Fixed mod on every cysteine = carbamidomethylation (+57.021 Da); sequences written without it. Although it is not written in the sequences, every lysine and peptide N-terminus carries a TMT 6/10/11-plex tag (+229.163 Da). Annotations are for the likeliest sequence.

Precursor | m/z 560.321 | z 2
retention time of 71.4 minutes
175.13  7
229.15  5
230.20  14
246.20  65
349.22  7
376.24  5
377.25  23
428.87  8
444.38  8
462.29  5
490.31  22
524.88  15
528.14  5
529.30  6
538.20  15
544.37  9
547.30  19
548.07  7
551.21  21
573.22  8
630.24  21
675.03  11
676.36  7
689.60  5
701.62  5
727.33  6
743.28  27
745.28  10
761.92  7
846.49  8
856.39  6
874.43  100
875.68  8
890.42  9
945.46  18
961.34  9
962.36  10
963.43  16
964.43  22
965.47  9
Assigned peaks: {"175.13": "y1 +R", "246.20": "y2 +A", "573.22": "y5 +PTE", "630.24": "y6 +G", "743.28": "y7 +L", "377.25": "b1 +F", "490.31": "b2 +L", "547.30": "b3 +G", "745.28": "b5 +PT", "874.43": "b6 +E", "945.46": "b7 +A", "229.15": "y2-NH3", "529.30": "b3-H2O", "727.33": "b5-H2O", "856.39": "b6-H2O", "349.22": "a1", "462.29": "a2", "846.49": "a6", "551.21": "parent-H2O 2+"}
Best candidate: FLGPTEAR 99%
PTMs: only the fixed ones | Elemental formula: C48[13C]4H83N12[15N]O14 | Theoretical neutral mass: 1118.6287 Da | Explained intensity: 66% | Cleavages seen: 6 of 7 | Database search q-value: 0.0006 | Protein's organism: Paratrimastix pyriformis | Precursor neutral mass: 1118.627 Da | Residues the ladder does not order: P4-T5

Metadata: The biological material was derived from Paratrimastix pyriformis. Digestion enzyme: trypsin. Recorded with CID fragmentation (instrument: Orbitrap Fusion). Fragments were measured at unit resolution, so match them within 0.5 m/z.